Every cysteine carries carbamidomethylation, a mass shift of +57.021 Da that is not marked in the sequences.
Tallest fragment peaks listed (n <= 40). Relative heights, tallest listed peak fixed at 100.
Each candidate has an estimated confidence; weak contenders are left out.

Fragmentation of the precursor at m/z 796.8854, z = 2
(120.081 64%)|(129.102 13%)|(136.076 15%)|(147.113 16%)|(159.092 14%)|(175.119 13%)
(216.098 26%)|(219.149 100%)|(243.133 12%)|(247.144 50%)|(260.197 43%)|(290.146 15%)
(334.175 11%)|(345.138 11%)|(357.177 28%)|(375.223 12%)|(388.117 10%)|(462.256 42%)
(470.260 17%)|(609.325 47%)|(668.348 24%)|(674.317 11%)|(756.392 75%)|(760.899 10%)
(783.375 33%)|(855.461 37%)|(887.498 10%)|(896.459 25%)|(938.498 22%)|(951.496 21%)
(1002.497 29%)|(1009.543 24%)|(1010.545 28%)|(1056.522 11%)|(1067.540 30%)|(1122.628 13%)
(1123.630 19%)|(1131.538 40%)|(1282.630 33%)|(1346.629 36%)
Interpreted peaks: 147.113 (y1 +K), 260.197 (y2 +L), 375.223 (y3 +D), 462.256 (y4 +S), 609.325 (y5 +F), 756.392 (y6 +F), 855.461 (y7 +V), 1002.497 (y8 +M[Oxidation]), 1346.629 (y11 +SQE), 247.144 (b2 +VF), 334.175 (b3 +S), 129.102 (y1-H2O), 938.498 (y8-CH4SO), 1067.540 (y9-CH4SO), 1282.630 (y11-CH4SO), 674.317 (b6-CH4SO), 219.149 (a2), 216.098 (internal-SQ), 345.138 (internal-SQE), 120.081 (immonium F)
Leading candidate: VFSQEM[Oxidation]VFFSDLK - 0.99
Modified residues: oxidation on M6
Chemical formula: C74H109N15O22S
Protein match: Thrombospondin-1 (THBS1, P07996)
Position in protein: 1152-1164
Measured neutral mass: 1591.756 Da
Order taken from the database: V1-F2, Q4-E5

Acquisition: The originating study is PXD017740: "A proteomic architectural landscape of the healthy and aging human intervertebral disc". Sample from Homo sapiens. The sample: material: intervertebral disc; extract: 4M guanidine hydrochloride extract, tryptic peptides; fraction: high pH reversed-phase fraction 2. Proteolysis: trypsin. Recorded with HCD fragmentation (instrument: Orbitrap Fusion Lumos).